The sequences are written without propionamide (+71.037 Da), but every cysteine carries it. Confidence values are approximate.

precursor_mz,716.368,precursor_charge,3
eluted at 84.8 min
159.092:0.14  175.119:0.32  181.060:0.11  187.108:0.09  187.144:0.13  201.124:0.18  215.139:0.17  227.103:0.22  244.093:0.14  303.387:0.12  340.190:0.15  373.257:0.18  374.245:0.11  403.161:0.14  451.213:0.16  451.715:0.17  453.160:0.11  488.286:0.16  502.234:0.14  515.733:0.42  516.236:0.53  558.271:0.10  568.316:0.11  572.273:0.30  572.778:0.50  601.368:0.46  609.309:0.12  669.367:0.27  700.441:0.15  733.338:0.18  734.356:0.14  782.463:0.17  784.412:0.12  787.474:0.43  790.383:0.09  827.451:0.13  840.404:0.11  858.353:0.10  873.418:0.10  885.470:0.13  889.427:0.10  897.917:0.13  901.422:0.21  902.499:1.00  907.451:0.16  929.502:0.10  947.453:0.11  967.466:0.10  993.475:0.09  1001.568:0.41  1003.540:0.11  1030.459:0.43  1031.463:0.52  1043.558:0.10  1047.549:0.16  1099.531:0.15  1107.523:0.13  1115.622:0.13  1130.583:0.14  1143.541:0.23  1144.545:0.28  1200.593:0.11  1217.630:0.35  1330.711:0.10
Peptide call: QDPELAYISSNFITGHGIGK
Estimated confidence: 99%
Alternative assignments: -
Elemental formula: C96H147N25O31 | Monoisotopic mass: 2146.0695 Da | Cleavages seen: 10 of 19 | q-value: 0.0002 | Precursor neutral mass: 2146.082 Da
Annotation:
159.092:0.14[none]  175.119:0.32[none]  181.060:0.11[none]  187.108:0.09[y(2)-NH3]  187.144:0.13[none]  201.124:0.18[none]  215.139:0.17[none]  227.103:0.22[none]  244.093:0.14[b(2)]  303.387:0.12[none]  340.190:0.15[none]  373.257:0.18[none]  374.245:0.11[y(4)]  403.161:0.14[none]  451.213:0.16[none]  451.715:0.17[none]  453.160:0.11[b(4)-NH3]  488.286:0.16[none]  502.234:0.14[none]  515.733:0.42[none]  516.236:0.53[none]  558.271:0.10[none]  568.316:0.11[y(6)]  572.273:0.30[none]  572.778:0.50[none]  601.368:0.46[none]  609.309:0.12[y(12)++]  669.367:0.27[y(7)]  700.441:0.15[none]  733.338:0.18[none]  734.356:0.14[none]  782.463:0.17[y(8)]  784.412:0.12[none]  787.474:0.43[none]  790.383:0.09[none]  827.451:0.13[none]  840.404:0.11[none]  858.353:0.10[none]  873.418:0.10[none]  885.470:0.13[none]  889.427:0.10[none]  897.917:0.13[none]  901.422:0.21[none]  902.499:1.00[none]  907.451:0.16[none]  929.502:0.10[y(9)]  947.453:0.11[none]  967.466:0.10[none]  993.475:0.09[none]  1001.568:0.41[none]  1003.540:0.11[none]  1030.459:0.43[none]  1031.463:0.52[none]  1043.558:0.10[y(10)]  1047.549:0.16[none]  1099.531:0.15[none]  1107.523:0.13[none]  1115.622:0.13[none]  1130.583:0.14[y(11)]  1143.541:0.23[none]  1144.545:0.28[none]  1200.593:0.11[y(12)-NH3]  1217.630:0.35[y(12)]  1330.711:0.10[y(13)]

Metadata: The specimen is from Homo sapiens. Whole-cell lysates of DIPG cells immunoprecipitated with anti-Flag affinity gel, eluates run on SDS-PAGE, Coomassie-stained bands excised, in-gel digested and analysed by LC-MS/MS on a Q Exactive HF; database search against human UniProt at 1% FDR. Conditions of this sample: material: anti-Flag immunoprecipitate from whole-cell lysate; extract: Flag affinity pull-down, SDS-PAGE gel bands. The sample was digested using trypsin. Run on Q Exactive HF, fragmented with HCD.